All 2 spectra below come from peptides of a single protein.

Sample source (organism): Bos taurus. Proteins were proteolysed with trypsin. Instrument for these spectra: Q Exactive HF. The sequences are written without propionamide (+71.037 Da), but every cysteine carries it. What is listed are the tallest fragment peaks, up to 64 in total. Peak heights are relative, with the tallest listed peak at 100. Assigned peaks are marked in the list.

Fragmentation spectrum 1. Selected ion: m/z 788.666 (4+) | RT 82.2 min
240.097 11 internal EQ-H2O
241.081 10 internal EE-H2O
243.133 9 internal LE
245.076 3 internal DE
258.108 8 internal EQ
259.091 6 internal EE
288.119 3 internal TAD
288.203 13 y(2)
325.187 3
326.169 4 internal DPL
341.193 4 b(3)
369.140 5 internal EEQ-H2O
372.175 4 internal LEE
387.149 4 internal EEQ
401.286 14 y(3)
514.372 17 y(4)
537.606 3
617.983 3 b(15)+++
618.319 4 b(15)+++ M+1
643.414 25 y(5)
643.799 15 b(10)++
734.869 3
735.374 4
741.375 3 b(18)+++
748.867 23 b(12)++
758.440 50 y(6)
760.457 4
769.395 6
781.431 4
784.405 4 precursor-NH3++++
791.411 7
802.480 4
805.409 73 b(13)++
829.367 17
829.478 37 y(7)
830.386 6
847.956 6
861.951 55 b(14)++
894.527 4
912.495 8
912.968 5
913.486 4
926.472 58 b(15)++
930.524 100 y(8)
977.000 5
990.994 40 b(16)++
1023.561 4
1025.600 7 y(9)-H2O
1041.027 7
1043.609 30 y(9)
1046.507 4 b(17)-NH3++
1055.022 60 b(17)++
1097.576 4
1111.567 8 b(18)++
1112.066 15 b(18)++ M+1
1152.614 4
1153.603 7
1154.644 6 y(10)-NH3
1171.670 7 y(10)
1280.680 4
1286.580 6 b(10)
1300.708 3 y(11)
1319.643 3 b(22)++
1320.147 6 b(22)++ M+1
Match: PSRPEFDWRDPLLLEEQLTADEILIR (99%)

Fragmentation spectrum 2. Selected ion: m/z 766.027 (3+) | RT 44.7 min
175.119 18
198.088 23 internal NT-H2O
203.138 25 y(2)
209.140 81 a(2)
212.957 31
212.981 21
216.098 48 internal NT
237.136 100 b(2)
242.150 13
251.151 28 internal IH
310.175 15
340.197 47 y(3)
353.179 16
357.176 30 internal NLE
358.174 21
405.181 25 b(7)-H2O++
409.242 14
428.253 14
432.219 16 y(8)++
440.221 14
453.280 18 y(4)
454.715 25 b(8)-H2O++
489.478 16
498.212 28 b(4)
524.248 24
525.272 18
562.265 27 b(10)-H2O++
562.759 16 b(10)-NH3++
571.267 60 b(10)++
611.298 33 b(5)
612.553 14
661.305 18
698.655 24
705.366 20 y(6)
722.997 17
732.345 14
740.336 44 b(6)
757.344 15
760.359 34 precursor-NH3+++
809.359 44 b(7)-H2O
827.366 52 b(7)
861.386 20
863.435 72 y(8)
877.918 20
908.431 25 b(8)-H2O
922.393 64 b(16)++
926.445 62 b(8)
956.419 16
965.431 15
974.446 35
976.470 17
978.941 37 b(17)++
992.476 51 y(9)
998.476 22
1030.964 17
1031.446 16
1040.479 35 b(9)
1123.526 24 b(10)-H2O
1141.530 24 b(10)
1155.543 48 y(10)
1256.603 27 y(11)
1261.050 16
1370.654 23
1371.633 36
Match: HVM[Oxidation]NLESVNTYEGTHDIHAL (99%)

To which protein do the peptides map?
Glutaryl-CoA dehydrogenase, mitochondrial (GCDH, Q2KHZ9).

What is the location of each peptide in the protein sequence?
PSRPEFDWRDPLLLEEQLTADEILIR (43-68), HVMNLESVNTYEGTHDIHAL (403-422).

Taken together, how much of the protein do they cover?
Of the 438 residues in the protein, the peptides cover 46, or 11%.